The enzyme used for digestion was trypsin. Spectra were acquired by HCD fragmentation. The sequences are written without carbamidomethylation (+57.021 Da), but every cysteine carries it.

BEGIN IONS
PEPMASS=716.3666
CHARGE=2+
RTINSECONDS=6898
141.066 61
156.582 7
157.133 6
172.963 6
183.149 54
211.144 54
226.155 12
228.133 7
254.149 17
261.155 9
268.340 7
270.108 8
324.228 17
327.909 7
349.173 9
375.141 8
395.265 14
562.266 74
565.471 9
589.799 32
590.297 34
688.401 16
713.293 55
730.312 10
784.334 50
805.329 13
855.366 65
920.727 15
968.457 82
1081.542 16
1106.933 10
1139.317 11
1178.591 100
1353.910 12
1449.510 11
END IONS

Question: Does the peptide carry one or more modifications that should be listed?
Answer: Yes, it has carbamylation on the N-terminus.

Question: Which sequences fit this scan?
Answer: (carb)-PIPILAAGFCSDK - near certain, 99%

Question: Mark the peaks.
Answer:
141.066  b1
183.149  internal IP-CO
211.144  internal IP
226.155  a2
254.149  b2
324.228  internal IPI
349.173  y3
395.265  internal PILA
589.799  y11^2
590.297  y11^2 isotope
713.293  y6
784.334  y7
855.366  y8
968.457  y9
1081.542  y10
1178.591  y11

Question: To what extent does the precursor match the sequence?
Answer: Error -2.9 ppm vs. calculated m/z 716.3687.

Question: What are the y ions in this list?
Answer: y3, y6, y7, y8, y9, y10 and y11.

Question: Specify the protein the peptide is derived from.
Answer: WD repeat-containing protein 43 (WDR43, Q15061), residues 332 to 344.

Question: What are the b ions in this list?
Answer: b1 and b2.